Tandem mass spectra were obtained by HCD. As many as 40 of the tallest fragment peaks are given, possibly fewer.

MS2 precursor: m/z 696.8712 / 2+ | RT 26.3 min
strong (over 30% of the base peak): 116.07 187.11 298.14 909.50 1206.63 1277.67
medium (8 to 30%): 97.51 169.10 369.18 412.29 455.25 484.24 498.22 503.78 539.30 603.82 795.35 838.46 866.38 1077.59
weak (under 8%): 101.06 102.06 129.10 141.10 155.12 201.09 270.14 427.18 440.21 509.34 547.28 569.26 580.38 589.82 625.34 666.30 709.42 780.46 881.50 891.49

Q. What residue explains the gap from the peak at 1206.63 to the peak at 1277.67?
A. Here the gap is 71.04, a match for alanine (A) with its residue mass of 71.04.

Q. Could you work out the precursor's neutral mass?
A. That works out to 1391.728 Da: (m/z − 1.00728) × 2.

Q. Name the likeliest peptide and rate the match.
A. KVLAPAEEAPAEAP
Certainty: 0.99

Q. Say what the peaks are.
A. 102.06 (immonium E) | 116.07 (y1) | 169.10 (y2-18) | 187.11 (y2) | 201.09 (internal-AE) | 298.14 (y3-18) | 369.18 (y4-18) | 412.29 (b4) | 427.18 (internal-PAEE) | 455.25 (b9^2) | 484.24 (y5) | 498.22 (internal-PAEEA) | 503.78 (b10^2) | 509.34 (b5) | 539.30 (b11^2) | 580.38 (b6) | 603.82 (b12^2) | 666.30 (y7-18) | 709.42 (b7) | 795.35 (y8-18) | 838.46 (b8) | 881.50 (a9) | 891.49 (b9-18) | 909.50 (b9) | 1077.59 (b11) | 1206.63 (b12) | 1277.67 (b13)

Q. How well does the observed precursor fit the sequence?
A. Error in ppm: -1.3 (calculated m/z 696.8721).

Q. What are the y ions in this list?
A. y1, y2 and y5.

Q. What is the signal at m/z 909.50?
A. That peak, m/z 909.50, is b9: the first 9 residues (KVLAPAEEA), charge 1+.